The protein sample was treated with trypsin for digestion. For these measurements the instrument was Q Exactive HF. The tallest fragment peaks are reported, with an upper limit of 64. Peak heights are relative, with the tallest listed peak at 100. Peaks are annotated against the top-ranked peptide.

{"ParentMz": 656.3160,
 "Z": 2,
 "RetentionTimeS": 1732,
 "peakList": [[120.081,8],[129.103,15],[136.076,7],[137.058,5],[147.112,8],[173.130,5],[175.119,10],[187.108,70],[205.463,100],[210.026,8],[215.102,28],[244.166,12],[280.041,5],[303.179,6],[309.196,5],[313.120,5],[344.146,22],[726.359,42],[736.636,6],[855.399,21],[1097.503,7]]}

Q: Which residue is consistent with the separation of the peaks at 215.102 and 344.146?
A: The gap equals 129.044 and corresponds to glutamate (E), which has a residue mass of 129.043.

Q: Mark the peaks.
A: y1 (175.119) | y2 (303.179) | y5 (726.359) | y6 (855.399) | b2 (215.102) | b3 (344.146) | a2 (187.108) | Imm-Y (136.076)

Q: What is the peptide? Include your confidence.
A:
1. DVEIEPYYQR (confident)

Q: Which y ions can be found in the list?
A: y1, y2, y5 and y6.